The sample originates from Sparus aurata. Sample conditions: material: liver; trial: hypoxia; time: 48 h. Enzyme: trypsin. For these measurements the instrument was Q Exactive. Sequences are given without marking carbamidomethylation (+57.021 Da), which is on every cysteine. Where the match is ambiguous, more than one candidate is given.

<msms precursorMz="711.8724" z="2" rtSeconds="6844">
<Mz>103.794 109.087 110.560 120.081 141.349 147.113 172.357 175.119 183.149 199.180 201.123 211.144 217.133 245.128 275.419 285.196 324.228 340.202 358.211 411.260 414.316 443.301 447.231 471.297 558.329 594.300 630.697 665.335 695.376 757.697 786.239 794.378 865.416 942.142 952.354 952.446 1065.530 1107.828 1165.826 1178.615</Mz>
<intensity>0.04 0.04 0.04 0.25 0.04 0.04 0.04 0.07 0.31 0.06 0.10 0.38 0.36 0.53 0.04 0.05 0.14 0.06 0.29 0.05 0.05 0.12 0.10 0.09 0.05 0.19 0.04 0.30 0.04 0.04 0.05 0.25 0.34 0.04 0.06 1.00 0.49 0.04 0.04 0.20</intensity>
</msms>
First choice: FPLLSAEAFANSR
Probability correct: 0.99
Close rivals: none close
Formula: C65H99N17O19 | Precursor mass error: -0.0 ppm | Bond coverage: 9 of 12 | Source protein: Fatty acid synthase (FASN, A0A671VFH0) | Residues: 1737-1749 | Protein's organism: Sparus aurata | Order not fixed by the main ion series: F1-P2, A10-S12
Matched peaks: 120.081 = imm F; 175.119 = y1; 183.149 = internal-PL-28; 201.123 = internal-LS; 211.144 = internal-PL; 217.133 = a2; 245.128 = b2; 324.228 = internal-PLL; 340.202 = b3-18; 358.211 = b3; 411.260 = internal-PLLS; 443.301 = a4; 447.231 = y4; 471.297 = b4; 558.329 = b5; 594.300 = y5; 665.335 = y6; 794.378 = y7; 865.416 = y8; 952.446 = y9; 1065.530 = y10; 1178.615 = y11